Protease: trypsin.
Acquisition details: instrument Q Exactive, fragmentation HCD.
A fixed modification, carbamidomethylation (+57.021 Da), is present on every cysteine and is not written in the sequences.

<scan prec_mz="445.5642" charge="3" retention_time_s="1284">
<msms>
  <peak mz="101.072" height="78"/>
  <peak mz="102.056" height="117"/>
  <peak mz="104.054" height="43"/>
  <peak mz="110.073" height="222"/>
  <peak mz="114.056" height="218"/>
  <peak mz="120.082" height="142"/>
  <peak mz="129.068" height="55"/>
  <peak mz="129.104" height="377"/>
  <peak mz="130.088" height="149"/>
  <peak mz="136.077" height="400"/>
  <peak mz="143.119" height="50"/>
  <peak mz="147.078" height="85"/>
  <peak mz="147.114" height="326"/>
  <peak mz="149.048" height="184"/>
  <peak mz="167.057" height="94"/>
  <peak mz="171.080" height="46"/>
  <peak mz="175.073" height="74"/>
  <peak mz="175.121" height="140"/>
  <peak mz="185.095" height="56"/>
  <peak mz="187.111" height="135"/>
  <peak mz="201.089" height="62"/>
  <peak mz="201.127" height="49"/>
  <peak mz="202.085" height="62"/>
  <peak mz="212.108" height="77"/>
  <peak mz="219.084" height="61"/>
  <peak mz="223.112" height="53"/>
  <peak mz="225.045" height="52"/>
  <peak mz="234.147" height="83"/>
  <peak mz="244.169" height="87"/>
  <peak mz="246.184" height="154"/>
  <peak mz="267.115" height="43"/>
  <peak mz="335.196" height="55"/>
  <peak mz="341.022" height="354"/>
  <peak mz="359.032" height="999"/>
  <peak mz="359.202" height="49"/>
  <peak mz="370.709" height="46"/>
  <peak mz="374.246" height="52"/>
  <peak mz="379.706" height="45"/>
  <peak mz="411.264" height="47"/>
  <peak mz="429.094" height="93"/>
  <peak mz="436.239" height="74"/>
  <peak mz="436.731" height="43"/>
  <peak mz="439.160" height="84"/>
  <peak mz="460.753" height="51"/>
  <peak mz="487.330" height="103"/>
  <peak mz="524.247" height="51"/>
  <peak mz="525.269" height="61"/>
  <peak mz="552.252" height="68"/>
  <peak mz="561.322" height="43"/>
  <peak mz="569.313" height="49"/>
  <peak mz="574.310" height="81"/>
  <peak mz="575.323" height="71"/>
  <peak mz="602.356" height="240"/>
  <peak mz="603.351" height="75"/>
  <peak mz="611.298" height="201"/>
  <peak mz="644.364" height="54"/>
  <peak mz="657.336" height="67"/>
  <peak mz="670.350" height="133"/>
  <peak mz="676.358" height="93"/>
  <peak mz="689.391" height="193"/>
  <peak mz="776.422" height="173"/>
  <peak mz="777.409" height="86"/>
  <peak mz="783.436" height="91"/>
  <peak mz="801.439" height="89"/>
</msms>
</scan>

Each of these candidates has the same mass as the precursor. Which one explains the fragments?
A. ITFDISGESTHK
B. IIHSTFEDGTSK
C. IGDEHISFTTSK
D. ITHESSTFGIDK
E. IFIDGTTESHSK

Candidate C: IGDEHISFTTSK. Matches (b and y ions) = 2 for A, 4 for B, 10 for C, 2 for D and 4 for E.

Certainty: 0.99
Peak identities:
- y1-H2O, 129.104
- y1, 147.114
- immonium H, 110.073
- y11^2, 611.298
- y1-NH3, 130.088
- immonium F, 120.082
- y6, 670.350
- immonium E, 102.056
- y7, 783.436
- internal GDEH, 439.160
- y2, 234.147
- y4, 436.239
- b5, 552.252
- y9^2, 525.269
- y3, 335.196
- y8^2, 460.753
- a2, 143.119